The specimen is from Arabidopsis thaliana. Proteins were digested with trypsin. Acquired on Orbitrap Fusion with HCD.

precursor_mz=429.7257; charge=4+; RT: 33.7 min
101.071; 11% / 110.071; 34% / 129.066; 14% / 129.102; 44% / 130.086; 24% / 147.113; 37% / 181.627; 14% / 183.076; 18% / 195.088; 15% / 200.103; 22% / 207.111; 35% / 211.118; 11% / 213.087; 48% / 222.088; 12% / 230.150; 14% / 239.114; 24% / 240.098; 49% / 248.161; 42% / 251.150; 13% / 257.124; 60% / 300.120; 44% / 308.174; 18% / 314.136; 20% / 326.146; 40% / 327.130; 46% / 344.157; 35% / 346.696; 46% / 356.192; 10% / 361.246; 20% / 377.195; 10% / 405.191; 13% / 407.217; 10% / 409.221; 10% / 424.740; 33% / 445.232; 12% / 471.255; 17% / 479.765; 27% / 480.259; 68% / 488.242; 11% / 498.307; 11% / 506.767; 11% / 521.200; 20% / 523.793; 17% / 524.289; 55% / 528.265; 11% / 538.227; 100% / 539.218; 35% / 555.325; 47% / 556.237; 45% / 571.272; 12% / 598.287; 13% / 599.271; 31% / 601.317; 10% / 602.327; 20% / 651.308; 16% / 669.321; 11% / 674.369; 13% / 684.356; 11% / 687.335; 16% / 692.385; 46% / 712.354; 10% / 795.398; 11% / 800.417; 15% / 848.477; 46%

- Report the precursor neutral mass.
  That works out to 1714.874 Da: (m/z − 1.00728) × 4.

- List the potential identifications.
  QQSPDIAQGVHGHLTK
Assignment confidence: very high, 99%

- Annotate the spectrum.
  147.11 is y1, 248.16 is y2, 361.25 is y3, 498.31 is y4, 555.33 is y5, 692.39 is y6, 346.70 is y6++, 848.48 is y8, 424.74 is y8++, 524.29 is y10++, 257.12 is b2, 344.16 is b3, 556.24 is b5, 669.32 is b6, 129.10 is y1-H2O, 130.09 is y1-NH3, 230.15 is y2-H2O, 674.37 is y6-H2O, 479.77 is y9-H2O++, 480.26 is y9-NH3++, 239.11 is b2-H2O, 240.10 is b2-NH3, 326.15 is b3-H2O, 327.13 is b3-NH3, 538.23 is b5-H2O, 651.31 is b6-H2O, 101.07 is a1, 195.09 is internal HG, 200.10 is internal AQ, 213.09 is internal PD, 251.15 is internal HL, 300.12 is internal SPD, 308.17 is internal GHL, 356.19 is internal AQGV, 409.22 is internal GHLT, 445.23 is internal HGHL, 110.07 is imm H

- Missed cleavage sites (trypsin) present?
  Zero missed sites.

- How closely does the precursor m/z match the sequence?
  That is an error of -0.8 ppm, since the calculated m/z is 429.7260.